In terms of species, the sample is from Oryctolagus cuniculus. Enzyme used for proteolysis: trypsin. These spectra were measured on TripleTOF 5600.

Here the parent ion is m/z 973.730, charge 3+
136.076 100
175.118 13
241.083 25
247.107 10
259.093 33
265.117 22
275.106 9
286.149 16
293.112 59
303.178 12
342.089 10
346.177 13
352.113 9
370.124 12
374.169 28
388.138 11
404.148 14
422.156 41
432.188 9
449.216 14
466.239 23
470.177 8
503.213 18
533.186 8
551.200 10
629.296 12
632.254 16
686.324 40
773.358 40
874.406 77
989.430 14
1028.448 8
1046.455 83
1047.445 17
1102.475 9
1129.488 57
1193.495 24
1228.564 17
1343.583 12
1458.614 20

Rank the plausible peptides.
[Gln->pyro-Glu]-QVYEEEYGSSLEDDVM[Oxidation]GDTSGYYQR, firm, 99%

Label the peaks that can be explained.
imm. Y	136.08
y1	175.12
internal-EE-18	241.08
internal-EE	259.09
internal-YE-28	265.12
y2-17	286.15
internal-YE	293.11
y2	303.18
a3	346.18
b3	374.17
internal-YEE-18	404.15
internal-YEE	422.16
y3-17	449.22
y3	466.24
b4	503.21
internal-YEEE	551.20
y4	629.30
b5	632.25
y5	686.32
y6	773.36
y7	874.41
y8	989.43
y9-18	1028.45
y9	1046.46
y10-64	1129.49
y10	1193.50
y11-64	1228.56
y12-64	1343.58
y13-64	1458.61

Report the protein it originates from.
Annexin (ANXA5, G1TED6), residues 127 to 151.

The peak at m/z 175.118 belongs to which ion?
The identity of the m/z 175.118 peak is y1: the last residue (R), charge 1+.

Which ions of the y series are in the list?
y1, y2, y3, y4, y5, y6, y7, y8, y9 and y10.

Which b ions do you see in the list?
b3, b4 and b5.